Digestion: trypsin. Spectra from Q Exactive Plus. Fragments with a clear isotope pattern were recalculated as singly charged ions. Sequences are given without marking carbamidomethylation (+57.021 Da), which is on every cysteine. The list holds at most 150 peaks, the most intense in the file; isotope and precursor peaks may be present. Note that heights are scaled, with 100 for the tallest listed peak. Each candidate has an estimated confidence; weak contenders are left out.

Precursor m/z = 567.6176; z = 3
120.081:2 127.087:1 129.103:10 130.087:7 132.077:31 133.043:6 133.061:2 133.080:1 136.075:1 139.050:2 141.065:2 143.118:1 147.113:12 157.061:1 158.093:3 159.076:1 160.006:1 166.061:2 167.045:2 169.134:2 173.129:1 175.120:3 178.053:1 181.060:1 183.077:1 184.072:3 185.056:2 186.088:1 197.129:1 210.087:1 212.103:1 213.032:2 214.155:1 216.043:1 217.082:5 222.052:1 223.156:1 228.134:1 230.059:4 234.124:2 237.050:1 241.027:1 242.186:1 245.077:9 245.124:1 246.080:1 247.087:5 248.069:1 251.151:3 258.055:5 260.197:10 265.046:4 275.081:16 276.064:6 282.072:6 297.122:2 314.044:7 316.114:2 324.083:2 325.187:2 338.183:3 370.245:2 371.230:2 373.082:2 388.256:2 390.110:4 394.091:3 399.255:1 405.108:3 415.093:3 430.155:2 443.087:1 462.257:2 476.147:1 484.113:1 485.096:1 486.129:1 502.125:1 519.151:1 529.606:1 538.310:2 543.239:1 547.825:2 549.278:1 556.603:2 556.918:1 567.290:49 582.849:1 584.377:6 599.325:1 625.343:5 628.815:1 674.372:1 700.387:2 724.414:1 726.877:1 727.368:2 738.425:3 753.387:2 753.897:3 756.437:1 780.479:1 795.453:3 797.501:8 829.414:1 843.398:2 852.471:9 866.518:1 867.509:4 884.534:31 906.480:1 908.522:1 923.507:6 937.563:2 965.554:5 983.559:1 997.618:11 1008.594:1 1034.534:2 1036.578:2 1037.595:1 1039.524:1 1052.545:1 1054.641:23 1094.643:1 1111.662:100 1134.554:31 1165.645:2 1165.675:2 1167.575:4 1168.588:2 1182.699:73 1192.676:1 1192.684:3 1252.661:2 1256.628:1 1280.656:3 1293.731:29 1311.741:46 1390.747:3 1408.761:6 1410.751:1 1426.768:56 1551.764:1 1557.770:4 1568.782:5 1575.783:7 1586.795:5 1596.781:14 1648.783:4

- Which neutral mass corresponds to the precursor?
  It is 1699.831 Da, since (m/z − 1.00728) × 3 gives that value.

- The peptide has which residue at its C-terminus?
  K, that is, lysine.

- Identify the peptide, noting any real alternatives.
  NCDEAGGLSGRPVQLK (very high, 99%)

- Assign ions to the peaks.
  147.113 y1, 260.197 y2, 388.256 y3, 584.377 y5, 797.501 y7, 399.255 y7²⁺, 884.534 y8, 997.618 y9, 1054.641 y10, 1111.662 y11, 1182.699 y12, 1311.741 y13, 1426.768 y14, 1586.795 y15, 529.606 y15³⁺, 275.081 b2, 390.110 b3, 519.151 b4, 129.103 y1-H2O, 130.087 y1-NH3, 242.186 y2-H2O, 370.245 y3-H2O, 371.230 y3-NH3, 780.479 y7-NH3, 866.518 y8-H2O, 867.509 y8-NH3, 1094.643 y11-NH3, 547.825 y11-NH3²⁺, 1165.675 y12-NH3, 582.849 y12-H2O²⁺, 1293.731 y13-H2O, 1408.761 y14-H2O, 1568.782 y15-H2O, 258.055 b2-NH3, 373.082 b3-NH3, 502.125 b4-NH3, 247.087 a2, 169.134 PV-CO internal, 186.088 AGG internal, 197.129 PV internal, 217.082 DE-CO internal, 228.134 VQ internal, 245.077 DE internal, 248.069 CD-CO internal, 276.064 CD internal, 316.114 DEA internal, 325.187 PVQ internal, 405.108 CDE internal, 476.147 CDEA internal, 133.043 C(cam) immonium, 246.080 DE internal M+1